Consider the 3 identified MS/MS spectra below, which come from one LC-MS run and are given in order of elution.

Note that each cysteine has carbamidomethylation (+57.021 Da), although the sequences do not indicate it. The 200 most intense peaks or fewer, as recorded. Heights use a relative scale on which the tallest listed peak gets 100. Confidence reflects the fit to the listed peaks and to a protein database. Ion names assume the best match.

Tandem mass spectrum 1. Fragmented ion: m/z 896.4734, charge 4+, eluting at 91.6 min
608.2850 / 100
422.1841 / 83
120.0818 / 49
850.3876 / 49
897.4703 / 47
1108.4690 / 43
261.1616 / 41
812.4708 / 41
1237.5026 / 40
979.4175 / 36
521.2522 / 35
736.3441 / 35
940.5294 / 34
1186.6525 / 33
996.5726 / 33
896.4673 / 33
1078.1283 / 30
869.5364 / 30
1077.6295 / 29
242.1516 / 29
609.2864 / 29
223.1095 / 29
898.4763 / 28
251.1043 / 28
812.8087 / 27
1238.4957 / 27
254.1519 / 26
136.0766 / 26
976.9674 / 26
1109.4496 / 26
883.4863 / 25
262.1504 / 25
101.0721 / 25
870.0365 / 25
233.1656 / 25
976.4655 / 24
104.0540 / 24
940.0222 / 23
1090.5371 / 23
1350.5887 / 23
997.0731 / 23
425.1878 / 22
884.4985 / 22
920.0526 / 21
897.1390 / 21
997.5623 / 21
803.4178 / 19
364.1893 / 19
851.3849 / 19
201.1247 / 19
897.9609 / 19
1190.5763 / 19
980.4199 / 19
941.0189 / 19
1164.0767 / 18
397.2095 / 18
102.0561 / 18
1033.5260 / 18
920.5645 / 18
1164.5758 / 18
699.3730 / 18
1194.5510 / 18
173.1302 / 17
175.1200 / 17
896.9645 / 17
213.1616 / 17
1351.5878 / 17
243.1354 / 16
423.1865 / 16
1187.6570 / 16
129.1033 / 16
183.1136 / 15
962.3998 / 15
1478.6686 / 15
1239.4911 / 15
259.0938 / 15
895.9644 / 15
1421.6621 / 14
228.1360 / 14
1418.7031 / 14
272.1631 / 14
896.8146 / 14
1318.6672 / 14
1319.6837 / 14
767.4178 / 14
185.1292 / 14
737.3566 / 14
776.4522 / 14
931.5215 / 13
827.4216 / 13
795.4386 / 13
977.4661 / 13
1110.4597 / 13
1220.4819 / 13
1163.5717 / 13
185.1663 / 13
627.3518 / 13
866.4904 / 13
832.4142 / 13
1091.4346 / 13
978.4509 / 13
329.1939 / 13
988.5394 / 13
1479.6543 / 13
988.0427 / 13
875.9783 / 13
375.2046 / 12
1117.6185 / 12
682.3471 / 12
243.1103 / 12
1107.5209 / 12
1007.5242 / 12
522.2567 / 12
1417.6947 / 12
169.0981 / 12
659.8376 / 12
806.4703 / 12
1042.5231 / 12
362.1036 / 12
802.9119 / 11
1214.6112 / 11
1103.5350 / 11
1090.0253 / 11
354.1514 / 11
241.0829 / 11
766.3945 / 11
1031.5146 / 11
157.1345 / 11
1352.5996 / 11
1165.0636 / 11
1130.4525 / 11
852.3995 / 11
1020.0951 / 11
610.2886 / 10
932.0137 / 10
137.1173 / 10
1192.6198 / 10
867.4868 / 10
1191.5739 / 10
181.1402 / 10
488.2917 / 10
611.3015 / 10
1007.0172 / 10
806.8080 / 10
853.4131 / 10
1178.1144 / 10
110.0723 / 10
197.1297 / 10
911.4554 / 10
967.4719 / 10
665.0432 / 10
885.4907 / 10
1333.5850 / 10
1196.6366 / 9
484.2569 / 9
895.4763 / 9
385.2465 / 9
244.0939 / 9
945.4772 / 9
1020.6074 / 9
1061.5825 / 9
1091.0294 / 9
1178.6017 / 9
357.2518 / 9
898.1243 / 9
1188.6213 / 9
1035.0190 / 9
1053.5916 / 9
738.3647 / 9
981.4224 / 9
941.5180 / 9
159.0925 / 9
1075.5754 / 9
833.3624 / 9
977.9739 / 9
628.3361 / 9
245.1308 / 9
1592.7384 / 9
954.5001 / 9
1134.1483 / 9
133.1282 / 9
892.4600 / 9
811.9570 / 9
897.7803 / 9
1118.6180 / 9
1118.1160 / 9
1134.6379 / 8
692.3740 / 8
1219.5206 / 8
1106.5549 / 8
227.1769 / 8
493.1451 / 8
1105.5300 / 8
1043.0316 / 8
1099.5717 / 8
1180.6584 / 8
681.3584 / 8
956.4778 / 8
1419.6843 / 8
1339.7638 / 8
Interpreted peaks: 175.1200 y1 +R | 262.1504 y2 +S | 422.1841 y3 +C | 521.2522 y4 +V | 608.2850 y5 +S | 736.3441 y6 +Q | 850.3876 y7 +N | 979.4175 y8 +E | 1108.4690 y9 +E | 1237.5026 y10 +E | 1350.5887 y11 +L | 1478.6686 y12 +Q | 201.1247 b2 +LS | 272.1631 b3 +A | 385.2465 b4 +L | 628.3361 b6 +NE | 699.3730 b7 +A | 812.4708 b8 +L | 883.4863 b9 +A | 996.5726 b10 +L | 811.9570 b16++ | 875.9783 b17++ +Q | 940.0222 b18++ +Q | 833.3624 y7-NH3 | 962.3998 y8-NH3 | 1091.4346 y9-NH3 | 1219.5206 y10-H2O | 1220.4819 y10-NH3 | 1333.5850 y11-NH3 | 1163.5717 y20-H2O++ | 183.1136 b2-H2O | 254.1519 b3-H2O | 611.3015 b6-NH3 | 681.3584 b7-H2O | 682.3471 b7-NH3 | 795.4386 b8-NH3 | 931.5215 b18-NH3++ | 988.0427 b19-NH3++ | 173.1302 a2 | 357.2518 a4 | 896.4673 prec++++ | 484.2569 int LNQQ | 101.0721 Imm-Q | 102.0561 Imm-E | 423.1865 y3 isotope | 522.2567 y4 isotope | 609.2864 y5 isotope | 610.2886 y5 2nd isotope | 851.3849 y7 isotope | 940.5294 b18++ isotope | 980.4199 y8 isotope | 981.4224 y8 2nd isotope | 988.5394 b19-NH3++ isotope | 1164.0767 y20-H2O++ isotope | 1164.5758 y20-H2O++ 2nd isotope | 1238.4957 y10 isotope | 1239.4911 y10 2nd isotope | 1351.5878 y11 isotope | 1352.5996 y11 2nd isotope
Ranked matches:
#1 LSALNEALALDKVGLNQQLLQLEEENQSVCSR 0.99
Modifications: only the fixed ones | Molecular formula: C151H256N44O54S | Share of listed intensity explained: 38% | Source protein: Centrosome-associated protein CEP250 (CEP250, Q9BV73) | Organism: Homo sapiens | Observed mass: 3581.864 Da

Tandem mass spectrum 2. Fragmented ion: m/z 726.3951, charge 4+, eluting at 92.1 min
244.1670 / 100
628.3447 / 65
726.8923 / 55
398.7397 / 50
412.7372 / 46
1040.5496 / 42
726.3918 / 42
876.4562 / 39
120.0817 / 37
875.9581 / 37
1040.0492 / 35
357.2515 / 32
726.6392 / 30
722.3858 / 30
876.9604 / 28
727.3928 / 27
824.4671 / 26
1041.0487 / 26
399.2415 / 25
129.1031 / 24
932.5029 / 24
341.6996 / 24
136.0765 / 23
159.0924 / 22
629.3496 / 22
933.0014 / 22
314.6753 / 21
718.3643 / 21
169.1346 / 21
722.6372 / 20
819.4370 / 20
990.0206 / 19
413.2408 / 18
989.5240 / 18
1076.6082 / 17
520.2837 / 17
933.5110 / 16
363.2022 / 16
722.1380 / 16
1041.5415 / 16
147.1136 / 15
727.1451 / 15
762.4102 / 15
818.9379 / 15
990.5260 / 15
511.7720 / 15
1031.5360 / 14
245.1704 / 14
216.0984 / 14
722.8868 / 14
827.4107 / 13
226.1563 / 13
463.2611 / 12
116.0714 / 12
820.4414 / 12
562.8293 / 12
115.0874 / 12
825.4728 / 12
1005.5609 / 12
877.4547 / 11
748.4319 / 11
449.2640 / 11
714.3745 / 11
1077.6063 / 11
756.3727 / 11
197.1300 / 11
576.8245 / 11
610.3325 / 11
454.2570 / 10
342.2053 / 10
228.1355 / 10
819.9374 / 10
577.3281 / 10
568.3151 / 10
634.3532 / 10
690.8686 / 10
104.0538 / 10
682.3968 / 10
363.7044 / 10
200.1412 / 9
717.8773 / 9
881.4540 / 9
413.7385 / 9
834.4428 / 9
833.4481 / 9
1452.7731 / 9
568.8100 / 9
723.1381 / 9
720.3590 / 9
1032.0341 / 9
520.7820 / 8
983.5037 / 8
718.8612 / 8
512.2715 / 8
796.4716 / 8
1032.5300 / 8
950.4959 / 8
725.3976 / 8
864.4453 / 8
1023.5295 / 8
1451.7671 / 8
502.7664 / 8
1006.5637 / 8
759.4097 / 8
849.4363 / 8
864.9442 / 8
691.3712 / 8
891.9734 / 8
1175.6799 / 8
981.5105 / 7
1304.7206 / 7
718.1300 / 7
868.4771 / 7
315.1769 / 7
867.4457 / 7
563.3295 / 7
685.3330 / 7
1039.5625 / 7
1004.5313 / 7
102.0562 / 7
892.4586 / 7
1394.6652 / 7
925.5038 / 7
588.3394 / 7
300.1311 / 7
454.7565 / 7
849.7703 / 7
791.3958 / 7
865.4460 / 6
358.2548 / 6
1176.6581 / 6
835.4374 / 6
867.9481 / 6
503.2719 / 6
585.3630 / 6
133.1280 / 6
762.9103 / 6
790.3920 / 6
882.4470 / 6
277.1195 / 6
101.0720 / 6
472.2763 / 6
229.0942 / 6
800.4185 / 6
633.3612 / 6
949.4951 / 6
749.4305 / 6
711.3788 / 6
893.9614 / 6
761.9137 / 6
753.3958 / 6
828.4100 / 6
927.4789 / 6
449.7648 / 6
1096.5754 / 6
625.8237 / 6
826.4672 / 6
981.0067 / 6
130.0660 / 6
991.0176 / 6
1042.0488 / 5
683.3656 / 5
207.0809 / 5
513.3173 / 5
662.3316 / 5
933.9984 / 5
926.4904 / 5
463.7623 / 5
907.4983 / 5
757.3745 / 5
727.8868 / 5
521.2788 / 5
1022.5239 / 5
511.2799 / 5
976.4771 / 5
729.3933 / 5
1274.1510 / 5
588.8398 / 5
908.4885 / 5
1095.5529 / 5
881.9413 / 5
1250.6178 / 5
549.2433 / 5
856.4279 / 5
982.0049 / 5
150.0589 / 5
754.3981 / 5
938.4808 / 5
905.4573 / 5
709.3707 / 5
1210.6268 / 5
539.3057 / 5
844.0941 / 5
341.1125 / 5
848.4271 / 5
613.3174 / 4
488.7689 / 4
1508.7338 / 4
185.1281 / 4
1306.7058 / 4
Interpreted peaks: 147.1136 y1 +K | 244.1670 y2 +P | 357.2515 y3 +I | 472.2763 y4 +D | 585.3630 y5 +L | 748.4319 y6 +Y | 1005.5609 y8 +EK | 1076.6082 y9 +A | 1175.6799 y10 +V | 588.3394 y10++ | 1304.7206 y11 +E | 761.9137 y13++ +AF | 818.9379 y14++ +N | 875.9581 y15++ +N | 932.5029 y16++ +L | 989.5240 y17++ +N | 1040.0492 y18++ +T | 513.3173 b4 | 628.3447 b5 +D | 314.6753 b5++ | 363.2022 b6++ +P | 824.4671 b7 +V | 412.7372 b7++ | 463.2611 b8++ +T | 1039.5625 b9 +N | 520.2837 b9++ | 576.8245 b10++ +L | 690.8686 b12++ +NN | 1451.7671 b13 +A | 864.4453 b15++ +FE | 949.4951 b17++ +VA | 849.4363 b22+++ | 129.1031 y1-H2O | 226.1563 y2-H2O | 753.3958 y13-NH3++ | 867.4457 y15-NH3++ | 981.0067 y17-NH3++ | 1031.5360 y18-NH3++ | 610.3325 b5-H2O | 907.4983 b8-H2O | 908.4885 b8-NH3 | 454.2570 b8-H2O++ | 1022.5239 b9-NH3 | 511.2799 b9-H2O++ | 511.7720 b9-NH3++ | 568.3151 b10-NH3++ | 717.8773 b13-NH3++ | 905.4573 b16-NH3++ | 796.4716 a7 | 722.1380 prec-NH3++++ | 726.3918 prec++++ | 169.1346 int PV-CO | 197.1300 int PV | 200.1412 int NL-CO | 216.0984 int TN | 228.1355 int NL | 229.0942 int NN | 277.1195 int FE | 300.1311 int NNA | 342.2053 int LDI | 102.0562 Imm-E | 120.0817 Imm-F | 136.0765 Imm-Y | 245.1704 y2 isotope | 315.1769 b5++ isotope | 358.2548 y3 isotope | 363.7044 b6++ isotope | 413.2408 b7++ isotope | 413.7385 b7++ 2nd isotope | 454.7565 b8-H2O++ isotope | 463.7623 b8++ isotope | 512.2715 b9-NH3++ isotope | 520.7820 b9++ isotope | 521.2788 b9++ 2nd isotope | 577.3281 b10++ isotope | 588.8398 y10++ isotope | 629.3496 b5 isotope | 691.3712 b12++ isotope | 722.3858 prec-NH3++++ isotope | 722.6372 prec-NH3++++ 2nd isotope | 722.8868 prec-NH3++++ 3rd isotope | 726.6392 prec++++ isotope | 726.8923 prec++++ 2nd isotope | 727.1451 prec++++ 3rd isotope | 749.4305 y6 isotope | 819.4370 y14++ isotope | 819.9374 y14++ 2nd isotope | 820.4414 y14++ 3rd isotope | 825.4728 b7 isotope | 849.7703 b22+++ isotope | 864.9442 b15++ isotope | 865.4460 b15++ 2nd isotope | 867.9481 y15-NH3++ isotope | 876.4562 y15++ isotope | 876.9604 y15++ 2nd isotope | 877.4547 y15++ 3rd isotope | 933.0014 y16++ isotope | 933.5110 y16++ 2nd isotope | 981.5105 y17-NH3++ isotope | 982.0049 y17-NH3++ 2nd isotope | 990.0206 y17++ isotope | 990.5260 y17++ 2nd isotope | 1006.5637 y8 isotope | 1032.0341 y18-NH3++ isotope | 1032.5300 y18-NH3++ 2nd isotope | 1040.5496 y18++ isotope | 1041.0487 y18++ 2nd isotope | 1041.5415 y18++ 3rd isotope | 1077.6063 y9 isotope | 1452.7731 b13 isotope
Ranked matches:
#1 LRKDDPVTNLNNAFEVAEKYLDIPK 0.99
Modifications: none | Molecular formula: C130H208N34O41 | Share of listed intensity explained: 69% | Source protein: Alpha-actinin-4 (ACTN4, O43707) | Organism: Homo sapiens | Observed mass: 2901.551 Da

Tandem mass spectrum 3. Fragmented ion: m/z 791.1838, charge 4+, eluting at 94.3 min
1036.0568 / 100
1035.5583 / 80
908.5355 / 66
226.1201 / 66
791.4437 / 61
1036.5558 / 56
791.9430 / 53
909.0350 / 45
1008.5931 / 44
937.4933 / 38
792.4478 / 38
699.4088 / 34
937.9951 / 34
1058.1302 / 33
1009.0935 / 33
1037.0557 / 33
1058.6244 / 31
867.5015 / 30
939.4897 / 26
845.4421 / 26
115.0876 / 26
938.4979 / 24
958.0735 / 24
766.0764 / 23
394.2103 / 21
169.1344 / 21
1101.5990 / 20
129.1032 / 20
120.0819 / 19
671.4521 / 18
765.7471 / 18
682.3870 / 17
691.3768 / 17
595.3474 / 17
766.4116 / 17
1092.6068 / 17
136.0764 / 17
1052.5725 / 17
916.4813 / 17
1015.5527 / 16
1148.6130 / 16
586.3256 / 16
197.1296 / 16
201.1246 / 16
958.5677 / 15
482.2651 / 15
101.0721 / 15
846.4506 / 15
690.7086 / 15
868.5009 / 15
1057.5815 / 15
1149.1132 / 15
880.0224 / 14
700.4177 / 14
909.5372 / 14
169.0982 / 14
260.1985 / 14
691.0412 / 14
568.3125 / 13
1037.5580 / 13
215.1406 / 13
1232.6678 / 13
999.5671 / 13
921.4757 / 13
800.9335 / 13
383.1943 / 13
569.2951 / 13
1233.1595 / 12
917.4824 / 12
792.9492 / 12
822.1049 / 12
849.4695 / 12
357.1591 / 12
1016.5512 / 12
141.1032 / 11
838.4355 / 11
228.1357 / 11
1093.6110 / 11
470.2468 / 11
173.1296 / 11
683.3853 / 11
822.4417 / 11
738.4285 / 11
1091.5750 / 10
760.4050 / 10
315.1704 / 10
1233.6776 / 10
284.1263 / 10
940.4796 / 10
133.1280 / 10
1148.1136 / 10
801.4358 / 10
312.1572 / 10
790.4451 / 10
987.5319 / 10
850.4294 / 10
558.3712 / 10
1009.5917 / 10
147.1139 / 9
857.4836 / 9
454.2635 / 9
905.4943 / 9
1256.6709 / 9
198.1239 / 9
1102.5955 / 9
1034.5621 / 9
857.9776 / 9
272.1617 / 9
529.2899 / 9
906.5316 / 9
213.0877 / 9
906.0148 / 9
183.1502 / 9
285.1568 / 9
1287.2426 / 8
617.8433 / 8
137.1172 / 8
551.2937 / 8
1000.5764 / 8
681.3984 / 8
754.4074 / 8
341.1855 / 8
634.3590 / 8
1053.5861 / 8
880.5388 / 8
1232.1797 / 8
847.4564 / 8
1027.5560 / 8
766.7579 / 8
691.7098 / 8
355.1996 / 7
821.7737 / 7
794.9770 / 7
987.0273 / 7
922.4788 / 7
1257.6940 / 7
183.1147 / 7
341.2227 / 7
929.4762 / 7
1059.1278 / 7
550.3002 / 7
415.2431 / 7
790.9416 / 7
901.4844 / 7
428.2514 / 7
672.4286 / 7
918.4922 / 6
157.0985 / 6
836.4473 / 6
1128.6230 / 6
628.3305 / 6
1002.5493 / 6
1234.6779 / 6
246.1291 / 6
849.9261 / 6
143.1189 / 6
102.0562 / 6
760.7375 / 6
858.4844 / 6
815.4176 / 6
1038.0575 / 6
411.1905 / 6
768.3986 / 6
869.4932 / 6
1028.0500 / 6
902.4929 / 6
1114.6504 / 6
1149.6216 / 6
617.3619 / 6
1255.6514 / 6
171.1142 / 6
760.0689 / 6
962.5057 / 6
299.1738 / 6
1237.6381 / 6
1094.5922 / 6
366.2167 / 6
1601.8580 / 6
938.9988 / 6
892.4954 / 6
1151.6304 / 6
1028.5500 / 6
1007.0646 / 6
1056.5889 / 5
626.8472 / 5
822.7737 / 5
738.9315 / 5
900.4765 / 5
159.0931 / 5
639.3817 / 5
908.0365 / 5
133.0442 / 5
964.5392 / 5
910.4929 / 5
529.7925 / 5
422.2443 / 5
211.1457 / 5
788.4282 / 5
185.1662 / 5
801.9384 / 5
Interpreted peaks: 147.1139 y1 +K | 260.1985 y2 +L | 558.3712 y5 +NAI | 671.4521 y6 +I | 1128.6230 y10 | 800.9335 y14++ | 857.4836 y15++ +I | 937.4933 y16++ +C | 987.0273 y17++ +V | 1035.5583 y18++ +P | 690.7086 y18+++ | 1148.1136 y20++ +PQ | 765.7471 y20+++ | 1232.1797 y22++ +PA | 821.7737 y22+++ | 272.1617 b3 +TGI | 586.3256 b6 +SLN | 699.4088 b7 +I | 867.5015 b9 +PA | 964.5392 b10 +P | 1092.6068 b11 +Q | 129.1032 y1-H2O | 341.1855 b4-H2O | 454.2635 b5-H2O | 568.3125 b6-H2O | 569.2951 b6-NH3 | 681.3984 b7-H2O | 682.3870 b7-NH3 | 1237.6381 b23-NH3++ | 299.1738 int INA | 315.1704 int SLN | 341.2227 int LNI | 357.1591 int PVC | 394.2103 int PAPQ | 422.2443 int PQPV | 428.2514 int ISLN | 470.2468 int PVCI | 101.0721 Imm-Q | 102.0562 Imm-E | 133.0442 Imm-C(cam) | 683.3853 b7-NH3 isotope | 691.0412 y18+++ isotope | 691.3768 y18+++ 2nd isotope | 691.7098 y18+++ 3rd isotope | 700.4177 b7 isotope | 766.0764 y20+++ isotope | 766.4116 y20+++ 2nd isotope | 801.4358 y14++ isotope | 801.9384 y14++ 2nd isotope | 822.1049 y22+++ isotope | 822.4417 y22+++ 2nd isotope | 822.7737 y22+++ 3rd isotope | 857.9776 y15++ isotope | 858.4844 y15++ 2nd isotope | 868.5009 b9 isotope | 937.9951 y16++ isotope | 938.4979 y16++ 2nd isotope | 938.9988 y16++ 3rd isotope | 987.5319 y17++ isotope | 1036.0568 y18++ isotope | 1036.5558 y18++ 2nd isotope | 1037.0557 y18++ 3rd isotope | 1093.6110 b11 isotope | 1148.6130 y20++ isotope | 1149.1132 y20++ 2nd isotope | 1149.6216 y20++ 3rd isotope
Ranked matches:
#1 TGISLNIPAPQPVCISEKQENDVINAILK 0.98
Modifications: only the fixed ones | Molecular formula: C138H233N37O45S | Share of listed intensity explained: 39% | Source protein: Ral GTPase-activating protein subunit alpha-1 (RALGAPA1, Q6GYQ0) | Organism: Homo sapiens | Observed mass: 3160.706 Da

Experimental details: Sample from Homo sapiens. Experimental condition: extract: whole proteome; method: triplex SILAC (light/medium/heavy), basic reversed-phase fractionation, Q Exactive; silac mix: light DMSO, medium lenalidomide 1 uM, heavy lenalidomide 10 uM; fraction: 21. Proteins were subjected to digestion with trypsin. Acquired with HCD fragmentation.